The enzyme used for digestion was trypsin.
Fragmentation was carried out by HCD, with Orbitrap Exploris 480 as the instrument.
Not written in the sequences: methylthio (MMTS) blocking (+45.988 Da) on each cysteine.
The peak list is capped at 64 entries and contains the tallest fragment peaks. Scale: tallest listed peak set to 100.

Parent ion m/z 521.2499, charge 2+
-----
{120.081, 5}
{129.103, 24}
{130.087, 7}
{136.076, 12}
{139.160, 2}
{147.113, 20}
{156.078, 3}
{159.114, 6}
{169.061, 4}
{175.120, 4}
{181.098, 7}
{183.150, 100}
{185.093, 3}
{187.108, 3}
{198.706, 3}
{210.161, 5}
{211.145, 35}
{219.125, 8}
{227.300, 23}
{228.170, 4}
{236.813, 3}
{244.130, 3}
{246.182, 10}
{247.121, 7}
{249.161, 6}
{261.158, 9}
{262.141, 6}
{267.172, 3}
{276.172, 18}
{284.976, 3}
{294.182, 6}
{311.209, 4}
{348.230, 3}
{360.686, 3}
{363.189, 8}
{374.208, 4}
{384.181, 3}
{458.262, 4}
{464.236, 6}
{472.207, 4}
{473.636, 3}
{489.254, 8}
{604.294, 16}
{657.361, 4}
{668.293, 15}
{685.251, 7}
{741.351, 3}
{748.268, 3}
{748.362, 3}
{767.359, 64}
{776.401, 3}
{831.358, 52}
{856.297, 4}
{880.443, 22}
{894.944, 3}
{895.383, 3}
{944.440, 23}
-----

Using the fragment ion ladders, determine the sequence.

A neutral mass of 1040.485 Da follows from the precursor at m/z 521.2499 with charge 2+.

For the y series, read from the C-terminus and start from water plus a proton (19.018):
y1 147.113: +128.095 = K
y2 262.141: +115.028 = D
y3 363.189: +101.048 = T
y4 464.236: +101.047 = T
y6 668.293: +204.057 = a gap that could be G + M(+15.99)
y7 831.358: +163.065 = Y
y8 944.440: +113.082 = L/I
The gap from the last y ion to the whole peptide (MH+) is 97.05, which corresponds to P

From the N-terminus, the b series, with one proton (1.007) as its origin:
b2 211.145: +210.138 = a gap that could be L/I + P
b3 374.208: +163.063 = Y
b? 895.383: +521.175 = residues left unassigned
(MH+ - H2O) less the final b ion: 128.10 = K

Partial sequence: PLY[204.057 Da]TTDK. L is written for L/I.

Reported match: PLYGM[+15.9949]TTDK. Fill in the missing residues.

204.057 = GM[+15.9949] (calculated 204.057)
Total: 1040.485 Da calculated, 1040.485 Da from the precursor.

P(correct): 99%
Annotated peaks:
m/z 129.103: y_1-H2O
m/z 130.087: y_1-NH3
m/z 136.076: imm. Y
m/z 147.113: y_1
m/z 183.150: a_2
m/z 211.145: b_2
m/z 244.130: y_2-H2O
m/z 262.141: y_2
m/z 363.189: y_3
m/z 374.208: b_3
m/z 464.236: y_4
m/z 489.254: p-CH4SO^2+
m/z 604.294: y_6-CH4SO
m/z 668.293: y_6
m/z 767.359: y_7-CH4SO
m/z 831.358: y_7
m/z 880.443: y_8-CH4SO
m/z 895.383: b_8
m/z 944.440: y_8